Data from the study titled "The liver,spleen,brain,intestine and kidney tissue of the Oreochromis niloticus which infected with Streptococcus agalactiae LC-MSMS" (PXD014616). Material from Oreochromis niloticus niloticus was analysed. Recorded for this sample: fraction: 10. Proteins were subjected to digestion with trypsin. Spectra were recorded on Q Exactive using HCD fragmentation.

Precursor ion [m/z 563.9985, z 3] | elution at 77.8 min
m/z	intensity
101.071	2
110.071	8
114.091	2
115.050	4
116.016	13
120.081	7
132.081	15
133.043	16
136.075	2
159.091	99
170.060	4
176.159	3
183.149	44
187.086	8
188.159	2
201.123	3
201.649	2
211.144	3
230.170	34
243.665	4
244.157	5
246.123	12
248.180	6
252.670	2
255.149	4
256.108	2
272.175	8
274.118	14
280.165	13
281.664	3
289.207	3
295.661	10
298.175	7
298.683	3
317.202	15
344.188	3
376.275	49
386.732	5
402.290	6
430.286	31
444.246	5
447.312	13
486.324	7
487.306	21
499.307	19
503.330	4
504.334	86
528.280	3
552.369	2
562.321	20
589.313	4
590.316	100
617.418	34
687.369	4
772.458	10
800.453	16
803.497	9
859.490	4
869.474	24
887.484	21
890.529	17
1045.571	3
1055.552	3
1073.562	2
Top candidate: [TMT6plex]-SLC[Carbamidomethyl]PISWIQK[TMT6plex] - firm, 99%
Chemical formula: C72[13C]8H130N16[15N]2O19S; Theoretical neutral mass: 1688.9689 Da; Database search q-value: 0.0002; From protein: Cytochrome c oxidase subunit (LOC100692674, I3KVG2); Protein positions: 63-72; Species: Oreochromis niloticus; Residues whose order the peaks leave open: none
Fragment annotation:
590.316: b3+
159.091: immonium W
504.334: y2+
376.275: y1+
183.149: PI-CO internal
230.170: intact tag
617.418: y3+
430.286: b2+
869.474: b6-H2O+
887.484: b6+
487.306: y2-NH3+
562.321: a3+
890.529: y5+
800.453: b5+
133.043: immonium C(cam)
317.202: b1+
274.118: SW internal
280.165: PIS-H2O internal
246.123: SW-CO internal
772.458: a5+
803.497: y4+
486.324: y2-H2O+
298.175: PIS internal
402.290: a2+
244.157: y2-NH3++
687.369: b4+
859.490: a6+
1045.571: a7+
201.123: IS internal
211.144: PI internal
289.207: a1+
1055.552: b7-H2O+
256.108: SW-H2O internal
1073.562: b7+
101.071: immonium Q
252.670: y2++